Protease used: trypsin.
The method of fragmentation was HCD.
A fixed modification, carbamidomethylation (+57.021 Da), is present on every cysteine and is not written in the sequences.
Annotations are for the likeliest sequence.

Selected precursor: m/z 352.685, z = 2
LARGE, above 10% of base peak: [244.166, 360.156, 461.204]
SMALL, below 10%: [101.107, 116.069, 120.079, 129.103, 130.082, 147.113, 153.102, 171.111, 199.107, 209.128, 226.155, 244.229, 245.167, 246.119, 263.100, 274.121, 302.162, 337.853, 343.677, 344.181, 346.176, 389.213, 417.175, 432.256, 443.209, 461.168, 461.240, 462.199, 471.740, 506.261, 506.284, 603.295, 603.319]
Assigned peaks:
y1+ +K	147.113
y2+ +P	244.166
b5+	461.204
y1-H2O+	129.103
y2-H2O+	226.155
prec-H2O++	343.677
K immonium	101.107
Rank 1: QASSSPK
Certainty: 15%
Not ruled out: TPNSASK 10%
More than one peptide fits the precursor and some of the fragments.